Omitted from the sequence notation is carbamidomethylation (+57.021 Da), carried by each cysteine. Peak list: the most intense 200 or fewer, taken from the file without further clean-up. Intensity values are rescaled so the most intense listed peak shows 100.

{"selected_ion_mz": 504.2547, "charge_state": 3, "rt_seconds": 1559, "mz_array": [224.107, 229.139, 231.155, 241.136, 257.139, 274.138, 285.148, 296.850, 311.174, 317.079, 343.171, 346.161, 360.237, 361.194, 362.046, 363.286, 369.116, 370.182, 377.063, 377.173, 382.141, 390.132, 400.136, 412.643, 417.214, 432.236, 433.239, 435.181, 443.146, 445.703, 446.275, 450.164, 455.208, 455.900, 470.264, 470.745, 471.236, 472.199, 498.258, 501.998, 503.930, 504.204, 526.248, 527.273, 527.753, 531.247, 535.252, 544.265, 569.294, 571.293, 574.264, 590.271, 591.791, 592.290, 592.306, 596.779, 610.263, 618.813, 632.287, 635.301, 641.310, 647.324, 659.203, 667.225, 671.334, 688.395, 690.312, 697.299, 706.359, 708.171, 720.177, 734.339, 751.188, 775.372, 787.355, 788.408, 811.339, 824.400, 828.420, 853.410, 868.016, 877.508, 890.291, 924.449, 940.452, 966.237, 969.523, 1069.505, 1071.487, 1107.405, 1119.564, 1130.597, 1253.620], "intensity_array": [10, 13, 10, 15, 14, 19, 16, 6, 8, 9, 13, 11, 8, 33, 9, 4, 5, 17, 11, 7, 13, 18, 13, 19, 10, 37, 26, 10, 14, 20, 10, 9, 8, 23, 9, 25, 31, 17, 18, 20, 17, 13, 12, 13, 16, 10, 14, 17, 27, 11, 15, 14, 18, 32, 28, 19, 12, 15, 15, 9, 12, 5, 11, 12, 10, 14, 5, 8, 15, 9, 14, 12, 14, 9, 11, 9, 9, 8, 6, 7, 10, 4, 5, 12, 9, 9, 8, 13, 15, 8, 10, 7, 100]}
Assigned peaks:
361.194 y2 +WR
432.236 y3 +A
569.294 y4 +H
285.148 y4++
706.359 y5 +H
853.410 y6 +F
940.452 y7 +S
1069.505 y8 +E
535.252 y8++
591.791 y9++ +L
1253.620 y10 +A
526.248 y8-H2O++
311.174 b3-H2O
641.310 b6-NH3
924.449 b8-H2O
498.258 p-H2O+++
346.161 internal HHA
First choice: EKALESFHHAWR - 99%
PTMs: none
Chemical formula: C69H99N21O18
Error: -3.6 ppm
Explained intensity: 27%
Backbone bonds with an ion: 9 of 11
From protein: Aminopeptidase N (pepN, P37893)
Protein positions: 722-733
Taxon: Caulobacter vibrioides
Observed mass: 1509.742 Da

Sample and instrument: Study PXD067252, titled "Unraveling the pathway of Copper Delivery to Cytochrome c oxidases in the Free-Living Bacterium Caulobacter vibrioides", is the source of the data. This one is from Caulobacter vibrioides NA1000. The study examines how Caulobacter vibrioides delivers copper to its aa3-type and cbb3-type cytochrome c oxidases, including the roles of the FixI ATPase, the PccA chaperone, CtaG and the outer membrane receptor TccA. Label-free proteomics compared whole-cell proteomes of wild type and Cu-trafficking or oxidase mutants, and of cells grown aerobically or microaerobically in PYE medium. Conditions of this sample: strain: NA1000; material: whole cells. Enzymatic digestion was performed using trypsin. The mass spectrometer used for acquisition was timsTOF Pro.